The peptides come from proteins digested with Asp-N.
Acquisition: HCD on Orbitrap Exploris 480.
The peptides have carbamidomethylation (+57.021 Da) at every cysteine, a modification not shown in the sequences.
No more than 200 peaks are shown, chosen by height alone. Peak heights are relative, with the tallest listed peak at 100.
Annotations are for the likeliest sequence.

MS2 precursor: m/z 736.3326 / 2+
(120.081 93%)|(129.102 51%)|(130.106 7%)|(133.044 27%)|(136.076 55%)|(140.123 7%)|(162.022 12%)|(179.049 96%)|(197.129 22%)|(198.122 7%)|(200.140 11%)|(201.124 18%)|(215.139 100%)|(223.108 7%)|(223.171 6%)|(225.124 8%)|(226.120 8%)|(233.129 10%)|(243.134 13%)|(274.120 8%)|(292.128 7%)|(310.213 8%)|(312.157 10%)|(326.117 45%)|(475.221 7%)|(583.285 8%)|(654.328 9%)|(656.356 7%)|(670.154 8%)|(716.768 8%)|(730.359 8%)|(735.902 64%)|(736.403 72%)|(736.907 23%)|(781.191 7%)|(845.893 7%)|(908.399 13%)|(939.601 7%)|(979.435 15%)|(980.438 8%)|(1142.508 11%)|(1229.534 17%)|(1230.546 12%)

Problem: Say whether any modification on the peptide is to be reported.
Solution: None to report.

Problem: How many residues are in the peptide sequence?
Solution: 12 residues long.

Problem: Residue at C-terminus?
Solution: The residue is cysteine (C).

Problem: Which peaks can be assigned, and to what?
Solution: y(1) +C = 179.05, y(2) +F = 326.12, y(7) = 908.40, y(8) +A = 979.44, y(9) +Y = 1142.51, y(10) +S = 1229.53, b(2) +EI = 243.13, b(2)-H2O = 225.12, b(3)-H2O = 312.16, b(4)-H2O = 475.22, a(2) = 215.14, internal-AK = 200.14, internal-IS = 201.12, internal-GSF-H2O = 274.12, internal-GSF = 292.13, Imm-F = 120.08, Imm-C(cam) = 133.04, Imm-Y = 136.08, y(8) isotope = 980.44, y(10) isotope = 1230.55

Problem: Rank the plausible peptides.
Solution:
* EISYAKYGSFFC - very strong, 99%

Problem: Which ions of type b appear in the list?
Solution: b2.

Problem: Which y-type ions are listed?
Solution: y1, y2, y7, y8, y9 and y10.

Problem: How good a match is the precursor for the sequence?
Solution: That is an error of +1.2 ppm, since the calculated m/z is 736.3318.

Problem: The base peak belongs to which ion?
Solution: The signal at m/z 215.139 is annotated a(2): the first 2 residues (EI), charge 1+, minus CO.